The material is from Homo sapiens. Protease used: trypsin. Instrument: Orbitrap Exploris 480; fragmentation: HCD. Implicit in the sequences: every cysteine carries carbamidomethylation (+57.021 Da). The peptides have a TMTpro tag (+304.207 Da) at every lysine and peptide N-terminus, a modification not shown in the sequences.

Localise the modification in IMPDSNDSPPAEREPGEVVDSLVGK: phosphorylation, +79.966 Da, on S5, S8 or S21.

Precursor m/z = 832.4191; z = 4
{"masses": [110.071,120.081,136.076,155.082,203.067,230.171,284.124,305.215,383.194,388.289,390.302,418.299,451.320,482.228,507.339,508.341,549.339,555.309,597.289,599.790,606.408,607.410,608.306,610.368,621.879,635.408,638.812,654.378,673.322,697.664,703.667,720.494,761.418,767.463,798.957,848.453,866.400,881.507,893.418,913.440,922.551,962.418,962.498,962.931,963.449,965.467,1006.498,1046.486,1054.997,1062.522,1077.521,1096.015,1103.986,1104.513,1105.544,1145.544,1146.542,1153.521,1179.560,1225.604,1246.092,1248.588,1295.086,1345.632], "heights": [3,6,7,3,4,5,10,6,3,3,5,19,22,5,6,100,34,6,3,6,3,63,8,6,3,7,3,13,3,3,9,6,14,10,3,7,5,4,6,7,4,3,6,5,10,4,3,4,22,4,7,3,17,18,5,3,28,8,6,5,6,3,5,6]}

Evidence: b5 at 848.453, b6 at 962.498 and b7 at 1077.521. Fits S8. Does not fit S5. Modification at S8 explains y6 at 922.551, b17^2 at 1103.986 and b18^2 at 1153.521; modification at S21 does not. IMPDSNDS(+79.97)PPAEREPGEVVDSLVGK, with S8 as the site.

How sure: 0.99
Peaks accounted for: y1 +K at 451.320, y2 +G at 508.341, y3 +V at 607.410, y4 +L at 720.494, y6 +DS at 922.551, b1 +I at 418.299, b2 +M at 549.339, b4 +PD at 761.418, b5 +S at 848.453, b6 +N at 962.498, b7 +D at 1077.521, b17^2 at 1103.986, b18^2 +V at 1153.521, b8-H3PO4 at 1146.542, b14-H3PO4^2 at 913.440, b17-H3PO4^2 at 1054.997, b21-H2O^2 at 1295.086, a1 at 390.302, int PG at 155.082, int DS at 203.067, int EPG at 284.124, int PGEV at 383.194, int PGEVVD at 597.289, whole tag at 305.215